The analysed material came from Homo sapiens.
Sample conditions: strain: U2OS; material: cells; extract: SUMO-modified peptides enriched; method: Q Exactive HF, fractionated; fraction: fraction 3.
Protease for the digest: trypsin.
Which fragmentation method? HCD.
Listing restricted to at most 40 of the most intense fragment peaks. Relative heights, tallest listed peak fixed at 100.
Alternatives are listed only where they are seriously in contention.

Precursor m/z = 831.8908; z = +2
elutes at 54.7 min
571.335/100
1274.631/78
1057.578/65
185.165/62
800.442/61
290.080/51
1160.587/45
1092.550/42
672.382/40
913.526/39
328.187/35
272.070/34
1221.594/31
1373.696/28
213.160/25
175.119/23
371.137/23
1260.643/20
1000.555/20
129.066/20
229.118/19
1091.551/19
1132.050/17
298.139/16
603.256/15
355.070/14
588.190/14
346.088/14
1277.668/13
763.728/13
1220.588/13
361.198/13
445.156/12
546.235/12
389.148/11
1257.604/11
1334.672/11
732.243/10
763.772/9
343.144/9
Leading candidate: EC(+57.02)VNC(+57.02)GALSTPLWR (prob. 0.99)
Modifications: carbamidomethylation on C2 and carbamidomethylation on C5
Precursor error: +1.0 ppm
Share of listed intensity explained: 45%
Bond coverage: 8 of 13
From protein: Transcription factor GATA-5 (GATA5, Q9BWX5)
Taxon: Homo sapiens
Identified fragments:
* 129.066 = int. GA
* 175.119 = y1
* 272.070 = b2-H2O
* 290.080 = b2
* 361.198 = y2
* 371.137 = b3-H2O
* 389.148 = b3
* 571.335 = y4
* 672.382 = y5
* 1000.555 = y9
* 1160.587 = y10
* 1257.604 = y11-NH3
* 1274.631 = y11
* 1373.696 = y12